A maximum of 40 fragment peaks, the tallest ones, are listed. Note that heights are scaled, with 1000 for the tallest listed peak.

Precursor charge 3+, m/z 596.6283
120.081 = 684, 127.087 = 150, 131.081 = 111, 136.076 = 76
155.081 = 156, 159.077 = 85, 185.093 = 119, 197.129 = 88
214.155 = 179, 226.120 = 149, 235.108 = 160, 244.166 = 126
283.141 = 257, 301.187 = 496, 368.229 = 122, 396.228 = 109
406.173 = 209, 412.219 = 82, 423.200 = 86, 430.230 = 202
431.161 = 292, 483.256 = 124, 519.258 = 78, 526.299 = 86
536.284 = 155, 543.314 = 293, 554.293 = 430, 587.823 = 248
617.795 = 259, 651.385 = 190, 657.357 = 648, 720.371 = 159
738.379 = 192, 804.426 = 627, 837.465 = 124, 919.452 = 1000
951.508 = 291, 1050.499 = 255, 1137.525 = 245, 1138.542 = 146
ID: GPQISAPSMDFNLEGPK
Conf.: firm
PTMs: none; Molecular formula: C78H122N20O26S; Calculated mass: 1786.8560 Da; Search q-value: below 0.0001; Protein's organism: Mus musculus; Order not fixed by the main ion series: G1-P2, P16-K17
What each peak is:
120.081 = 684 (imm. F), 127.087 = 150 (a2), 131.081 = 111 (internal SA-CO), 136.076 = 76 (unassigned)
155.081 = 156 (b2), 159.077 = 85 (internal SA), 185.093 = 119 (internal PS), 197.129 = 88 (unassigned)
214.155 = 179 (unassigned), 226.120 = 149 (internal PQ), 235.108 = 160 (unassigned), 244.166 = 126 (y2)
283.141 = 257 (b3), 301.187 = 496 (y3), 368.229 = 122 (a4), 396.228 = 109 (b4)
406.173 = 209 (unassigned), 412.219 = 82 (y4-H2O), 423.200 = 86 (unassigned), 430.230 = 202 (y4)
431.161 = 292 (internal PSMD), 483.256 = 124 (b5), 519.258 = 78 (unassigned), 526.299 = 86 (a6)
536.284 = 155 (b6-H2O), 543.314 = 293 (y5), 554.293 = 430 (b6), 587.823 = 248 (unassigned)
617.795 = 259 (y11++), 651.385 = 190 (unassigned), 657.357 = 648 (y6), 720.371 = 159 (b8-H2O)
738.379 = 192 (b8), 804.426 = 627 (y7), 837.465 = 124 (unassigned), 919.452 = 1000 (y8)
951.508 = 291 (unassigned), 1050.499 = 255 (y9), 1137.525 = 245 (y10), 1138.542 = 146 (unassigned)

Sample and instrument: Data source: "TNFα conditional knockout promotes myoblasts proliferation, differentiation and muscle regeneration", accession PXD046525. Species sampled: Mus musculus. The study asks how loss of TNFα in muscle affects myoblast differentiation and which proteins in the TNFα pathway change. Primary myoblasts from floxed control and TNFα conditional knockout mice were differentiated for 2 days, and their nuclear and cytoplasmic proteins were profiled separately. The sample: material: primary myoblasts; genotype: floxed control (Tnf flox); time: 2 days differentiation; extract: nuclear protein fraction. Protein digestion was performed with trypsin. Peptides were fragmented with HCD and the spectra were recorded on Orbitrap Exploris 480.